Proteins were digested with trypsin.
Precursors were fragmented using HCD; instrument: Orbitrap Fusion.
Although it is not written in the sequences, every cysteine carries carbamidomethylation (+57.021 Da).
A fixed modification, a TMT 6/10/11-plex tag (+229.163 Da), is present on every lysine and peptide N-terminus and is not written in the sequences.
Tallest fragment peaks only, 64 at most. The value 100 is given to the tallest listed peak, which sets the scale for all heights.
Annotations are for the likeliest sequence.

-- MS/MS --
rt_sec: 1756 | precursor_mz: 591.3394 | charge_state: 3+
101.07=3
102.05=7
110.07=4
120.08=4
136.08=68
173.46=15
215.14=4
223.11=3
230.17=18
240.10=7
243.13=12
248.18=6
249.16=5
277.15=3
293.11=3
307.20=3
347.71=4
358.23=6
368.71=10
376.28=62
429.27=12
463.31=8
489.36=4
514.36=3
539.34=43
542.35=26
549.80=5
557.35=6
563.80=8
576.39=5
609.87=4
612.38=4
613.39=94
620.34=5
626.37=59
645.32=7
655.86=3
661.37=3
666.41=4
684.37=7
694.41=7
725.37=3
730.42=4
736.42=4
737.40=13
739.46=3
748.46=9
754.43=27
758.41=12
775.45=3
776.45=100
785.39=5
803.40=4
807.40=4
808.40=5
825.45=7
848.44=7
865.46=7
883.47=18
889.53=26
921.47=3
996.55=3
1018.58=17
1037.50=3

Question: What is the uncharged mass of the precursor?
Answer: Using (m/z − 1.00728) × 3, the mass is 1770.996 Da.

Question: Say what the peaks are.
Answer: 101.07 is immonium Q; 102.05 is immonium E; 136.08 is immonium Y; 215.14 is int(LE-CO); 230.17 is intact tag; 243.13 is int(LE); 249.16 is int(YL-CO); 277.15 is int(YL); 358.23 is b1; 368.71 is y4-H2O²⁺; 376.28 is y1; 429.27 is b2; 514.36 is a3; 539.34 is y2; 542.35 is b3; 613.39 is b4; 626.37 is y3; 736.42 is y4-H2O; 737.40 is y4-NH3; 748.46 is a5; 754.43 is y4; 776.45 is b5; 865.46 is y5-H2O; 883.47 is y5; 889.53 is b6; 996.55 is y6; 1018.58 is b7

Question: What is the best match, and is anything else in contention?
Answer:
  QALAYLEQSYK	very high

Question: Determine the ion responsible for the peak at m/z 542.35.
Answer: m/z 542.35 = b3; the first 3 residues (QAL), charge 1+.

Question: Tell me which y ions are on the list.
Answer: y1, y2, y3, y4, y5 and y6.

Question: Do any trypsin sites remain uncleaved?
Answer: No missed sites.